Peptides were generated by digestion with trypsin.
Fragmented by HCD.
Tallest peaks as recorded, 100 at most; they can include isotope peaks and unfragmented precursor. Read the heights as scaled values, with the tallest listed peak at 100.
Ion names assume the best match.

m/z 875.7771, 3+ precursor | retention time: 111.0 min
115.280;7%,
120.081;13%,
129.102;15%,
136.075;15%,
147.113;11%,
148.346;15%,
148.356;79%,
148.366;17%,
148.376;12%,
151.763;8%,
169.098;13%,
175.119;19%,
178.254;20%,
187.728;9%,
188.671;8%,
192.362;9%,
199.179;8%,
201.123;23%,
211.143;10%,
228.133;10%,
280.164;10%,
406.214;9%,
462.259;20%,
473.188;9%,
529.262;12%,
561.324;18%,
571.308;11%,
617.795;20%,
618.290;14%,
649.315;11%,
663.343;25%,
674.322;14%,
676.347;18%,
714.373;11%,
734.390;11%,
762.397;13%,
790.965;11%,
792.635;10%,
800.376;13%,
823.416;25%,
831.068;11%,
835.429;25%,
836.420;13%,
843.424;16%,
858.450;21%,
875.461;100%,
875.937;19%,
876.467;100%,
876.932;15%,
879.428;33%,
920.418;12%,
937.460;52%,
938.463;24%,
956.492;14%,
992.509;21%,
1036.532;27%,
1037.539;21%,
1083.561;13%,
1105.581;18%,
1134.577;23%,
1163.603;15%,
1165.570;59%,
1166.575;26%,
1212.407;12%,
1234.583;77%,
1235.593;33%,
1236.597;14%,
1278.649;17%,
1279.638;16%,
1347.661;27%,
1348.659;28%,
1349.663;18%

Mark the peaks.
147.113 y1 +K
462.259 y4 +DTV
561.324 y5 +V
676.347 y6 +D
823.416 y7 +F
937.460 y8 +N
1036.532 y9 +V
1165.570 y10 +E
1278.649 y11 +I
835.429 y14^2 +YDI
473.188 b4
714.373 b6 +LK
956.492 b8 +EL
1234.583 b10 +YD
617.795 b10^2
1347.661 b11 +I
129.102 y1-H2O
836.420 b14-NH3^2
201.123 TV internal
120.081 imm(F)
136.075 imm(Y)
938.463 y8 iso1
1037.539 y9 iso1
1166.575 y10 iso1
1235.593 b10 iso1
1236.597 b10 iso2
1348.659 b11 iso1
1349.663 b11 iso2

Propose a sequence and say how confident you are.
VDEELKELYDIIEVNFDVDTVK, 99%

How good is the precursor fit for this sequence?
The error is -0.5 ppm relative to the theoretical m/z of 875.7776.